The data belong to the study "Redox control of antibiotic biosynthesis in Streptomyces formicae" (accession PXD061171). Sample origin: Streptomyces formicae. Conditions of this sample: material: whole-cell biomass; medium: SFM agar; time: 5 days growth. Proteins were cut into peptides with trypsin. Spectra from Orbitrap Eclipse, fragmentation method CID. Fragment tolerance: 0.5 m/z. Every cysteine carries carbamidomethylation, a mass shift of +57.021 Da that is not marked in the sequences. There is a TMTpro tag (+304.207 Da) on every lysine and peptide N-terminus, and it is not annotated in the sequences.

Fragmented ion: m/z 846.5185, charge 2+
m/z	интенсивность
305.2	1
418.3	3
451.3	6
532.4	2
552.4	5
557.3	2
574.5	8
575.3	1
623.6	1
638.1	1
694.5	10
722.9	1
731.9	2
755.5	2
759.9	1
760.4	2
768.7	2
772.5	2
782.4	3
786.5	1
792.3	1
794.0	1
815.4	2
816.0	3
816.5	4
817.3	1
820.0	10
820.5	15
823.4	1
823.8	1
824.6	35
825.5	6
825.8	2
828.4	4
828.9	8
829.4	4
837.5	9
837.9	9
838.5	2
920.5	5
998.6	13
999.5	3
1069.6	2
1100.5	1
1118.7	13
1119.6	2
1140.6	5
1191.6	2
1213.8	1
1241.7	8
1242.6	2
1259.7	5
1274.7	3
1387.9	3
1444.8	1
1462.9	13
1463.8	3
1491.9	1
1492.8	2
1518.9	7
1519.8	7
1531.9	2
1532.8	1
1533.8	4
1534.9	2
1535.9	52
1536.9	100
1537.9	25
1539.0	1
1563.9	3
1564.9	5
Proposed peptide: LRPTPEAATK, probability 99%
Formula: C63[13C]14H132N16[15N]4O21
Calculated monoisotopic mass: 1691.0227 Da
Error: -0.1 ppm
Explained intensity: 21%
Bond coverage: 7 of 9
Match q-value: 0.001
Source protein: O-methyltransferase (KY5_6672c, A0A291QIR9)
Residues: 6-15
Organism: Streptomyces formicae
Neutral mass: 1691.022 Da
Termini: one end was not made by the enzyme
Order not shown by the fragments: P3-T4, P5-E6
Fragment annotation:
418.3 → b1
451.3 → y1
552.4 → y2
557.3 → b2-NH3
574.5 → b2
694.5 → y4
772.5 → b4
837.5 → precursor-H2O^2
920.5 → y6
998.6 → b6
999.5 → b6 isotope
1069.6 → b7
1118.7 → y8
1119.6 → y8 isotope
1140.6 → b8
1241.7 → b9
1242.6 → b9 isotope
1274.7 → y9